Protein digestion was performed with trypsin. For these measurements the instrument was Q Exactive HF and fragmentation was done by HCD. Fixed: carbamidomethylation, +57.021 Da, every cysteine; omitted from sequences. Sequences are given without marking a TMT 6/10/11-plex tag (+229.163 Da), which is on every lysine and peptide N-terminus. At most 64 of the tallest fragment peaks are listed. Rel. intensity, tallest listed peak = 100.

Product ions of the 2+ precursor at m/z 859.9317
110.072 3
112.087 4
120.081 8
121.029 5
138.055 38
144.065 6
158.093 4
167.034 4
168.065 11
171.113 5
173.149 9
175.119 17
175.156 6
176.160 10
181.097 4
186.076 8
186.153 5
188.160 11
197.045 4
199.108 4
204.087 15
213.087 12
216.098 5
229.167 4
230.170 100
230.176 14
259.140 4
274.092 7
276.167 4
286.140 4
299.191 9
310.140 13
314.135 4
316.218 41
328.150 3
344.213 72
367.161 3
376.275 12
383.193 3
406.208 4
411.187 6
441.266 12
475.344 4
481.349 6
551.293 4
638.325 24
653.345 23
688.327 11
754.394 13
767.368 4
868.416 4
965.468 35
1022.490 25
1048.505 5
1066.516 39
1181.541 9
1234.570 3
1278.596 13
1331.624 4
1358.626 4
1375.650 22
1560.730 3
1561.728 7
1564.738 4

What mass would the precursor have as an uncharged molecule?
That works out to 1717.849 Da: (m/z − 1.00728) × 2.

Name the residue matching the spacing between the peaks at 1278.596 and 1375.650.
The match is proline (P): gap 97.054, residue mass 97.053.

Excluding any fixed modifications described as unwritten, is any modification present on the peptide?
No, none.

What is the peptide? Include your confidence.
NPPDTPTESQFTR
Est. probability: 99%
Competing matches: n/a

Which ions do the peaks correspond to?
immonium R-NH3 112.087, immonium F 120.081, y1-NH3 158.093, internal-TP-CO 171.113, y1 175.119, internal-TP-H2O 181.097, internal-TP 199.108, internal-PD 213.087, internal-SQ 216.098, whole tag 230.170, y2-NH3 259.140, y2 276.167, internal-PPD 310.140, internal-PDT 314.135, a1 316.218, internal-PTE 328.150, b1 344.213, y3-NH3 406.208, internal-PPDT 411.187, b2 441.266, y4 551.293, y5 638.325, b4 653.345, y12 2+ 688.327, b5 754.394, y6 767.368, y7 868.416, y8 965.468, y9-H2O 1048.505, y9 1066.516, y10 1181.541, y11 1278.596, y12-NH3 1358.626, y12 1375.650

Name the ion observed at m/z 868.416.
The signal at m/z 868.416 is annotated y7: the last 7 residues (TESQFTR), charge 1+.